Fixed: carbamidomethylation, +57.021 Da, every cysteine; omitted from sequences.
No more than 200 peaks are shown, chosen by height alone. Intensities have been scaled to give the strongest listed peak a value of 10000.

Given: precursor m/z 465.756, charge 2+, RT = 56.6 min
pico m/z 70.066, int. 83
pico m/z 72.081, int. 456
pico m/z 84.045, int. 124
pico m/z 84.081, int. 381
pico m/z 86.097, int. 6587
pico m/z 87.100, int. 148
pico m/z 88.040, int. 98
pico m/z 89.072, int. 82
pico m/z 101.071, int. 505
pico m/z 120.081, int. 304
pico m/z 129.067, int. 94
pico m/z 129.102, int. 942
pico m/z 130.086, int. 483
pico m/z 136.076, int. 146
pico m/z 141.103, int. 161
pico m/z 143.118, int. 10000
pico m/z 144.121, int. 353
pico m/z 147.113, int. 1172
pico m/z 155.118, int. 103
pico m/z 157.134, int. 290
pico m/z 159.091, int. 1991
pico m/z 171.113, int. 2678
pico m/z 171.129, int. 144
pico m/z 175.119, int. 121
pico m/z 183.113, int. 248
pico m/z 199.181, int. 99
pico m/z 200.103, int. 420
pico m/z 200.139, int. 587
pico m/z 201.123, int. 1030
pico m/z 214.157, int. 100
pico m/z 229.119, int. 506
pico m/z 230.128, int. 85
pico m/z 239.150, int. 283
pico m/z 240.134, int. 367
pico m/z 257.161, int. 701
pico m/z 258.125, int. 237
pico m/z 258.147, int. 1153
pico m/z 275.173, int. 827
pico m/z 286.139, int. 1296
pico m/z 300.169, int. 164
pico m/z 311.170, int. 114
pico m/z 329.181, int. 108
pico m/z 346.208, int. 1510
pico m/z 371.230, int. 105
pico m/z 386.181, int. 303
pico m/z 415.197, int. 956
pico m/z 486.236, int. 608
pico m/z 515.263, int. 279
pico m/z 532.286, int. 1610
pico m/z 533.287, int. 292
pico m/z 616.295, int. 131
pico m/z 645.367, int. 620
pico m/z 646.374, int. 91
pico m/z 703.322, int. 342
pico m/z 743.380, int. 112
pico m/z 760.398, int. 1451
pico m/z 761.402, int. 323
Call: GLDIWAQK
Conf.: 99%
Molecular formula: C43H67N11O12; Bond coverage: 6 of 7; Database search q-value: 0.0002; Species: Dreissena polymorpha; Neutral mass: 929.497 Da
Matched peaks: {"84.045": "immonium Q-NH3", "84.081": "immonium K-NH3", "86.097": "immonium L/I", "87.100": "immonium L/I isotope", "88.040": "immonium D", "101.071": "immonium Q", "129.102": "y1-H2O", "130.086": "y1-NH3", "143.118": "a2", "144.121": "a2 isotope", "147.113": "y1", "159.091": "immonium W", "171.113": "b2", "200.103": "AQ internal", "201.123": "LD-CO internal", "229.119": "LD internal", "230.128": "WA-CO internal", "257.161": "y2-H2O", "258.125": "WA internal", "258.147": "a3", "275.173": "y2", "286.139": "b3", "300.169": "IW internal", "329.181": "y3-NH3", "346.208": "y3", "386.181": "WAQ internal", "415.197": "DIW internal", "486.236": "DIWA internal", "515.263": "y4-NH3", "532.286": "y4", "533.287": "y4 isotope", "645.367": "y5", "646.374": "y5 isotope", "760.398": "y6", "761.402": "y6 isotope"}

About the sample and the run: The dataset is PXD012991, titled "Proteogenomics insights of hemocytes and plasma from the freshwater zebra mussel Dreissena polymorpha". The biological source of the sample is Dreissena polymorpha. Proteins were cut into peptides with trypsin. What were the spectra measured on? Q Exactive.